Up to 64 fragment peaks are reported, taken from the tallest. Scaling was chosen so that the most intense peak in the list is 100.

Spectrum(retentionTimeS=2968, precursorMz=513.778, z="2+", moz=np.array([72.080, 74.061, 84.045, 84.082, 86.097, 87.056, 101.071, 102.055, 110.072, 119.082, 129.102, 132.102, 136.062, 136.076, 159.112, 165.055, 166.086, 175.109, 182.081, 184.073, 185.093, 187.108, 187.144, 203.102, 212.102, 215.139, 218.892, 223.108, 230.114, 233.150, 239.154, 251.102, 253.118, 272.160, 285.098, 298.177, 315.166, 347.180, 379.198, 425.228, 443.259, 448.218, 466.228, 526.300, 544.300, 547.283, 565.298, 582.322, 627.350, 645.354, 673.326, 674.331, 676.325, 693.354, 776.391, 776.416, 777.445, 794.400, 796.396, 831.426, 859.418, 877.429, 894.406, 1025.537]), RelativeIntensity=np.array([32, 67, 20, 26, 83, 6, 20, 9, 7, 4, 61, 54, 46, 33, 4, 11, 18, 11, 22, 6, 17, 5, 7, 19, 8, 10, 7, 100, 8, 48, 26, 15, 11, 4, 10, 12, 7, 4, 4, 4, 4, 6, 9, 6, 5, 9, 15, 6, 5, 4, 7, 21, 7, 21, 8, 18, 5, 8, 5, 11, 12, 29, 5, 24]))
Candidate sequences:
* SYKSVQTTL 0.99
Bond coverage: 7 of 8
Protein match: Erlin-2 (ERLIN2, O94905)
Observed mass: 1025.541 Da
Assigned peaks: 132.102 = y1 | 233.150 = y2 | 251.102 = b2 | 379.198 = b3 | 466.228 = b4 | 565.298 = b5 | 693.354 = b6 | 347.180 = b6++ | 794.400 = b7 | 215.139 = y2-H2O | 544.300 = y5-NH3 | 448.218 = b4-H2O | 547.283 = b5-H2O | 676.325 = b6-NH3 | 776.391 = b7-H2O | 877.429 = b8-H2O | 223.108 = a2 | 159.112 = int. SV-CO | 175.109 = int. TT-CO | 185.093 = int. TT-H2O | 187.108 = int. SV | 203.102 = int. TT | 212.102 = int. QT-H2O | 230.114 = int. QT | 315.166 = int. SVQ | 443.259 = int. KSVQ | 72.080 = Imm-V | 74.061 = Imm-T | 84.045 = Imm-Q-NH3 | 84.082 = Imm-K-NH3 | 86.097 = Imm-L/I | 101.071 = Imm-Q | 136.076 = Imm-Y

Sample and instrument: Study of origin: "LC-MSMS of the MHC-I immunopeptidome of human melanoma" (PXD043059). The specimen is from Homo sapiens. Sample details: extract: MHC class I immunoprecipitated peptides. A protease was not used on the sample before the peptides were measured. MS instrument: orbitrap.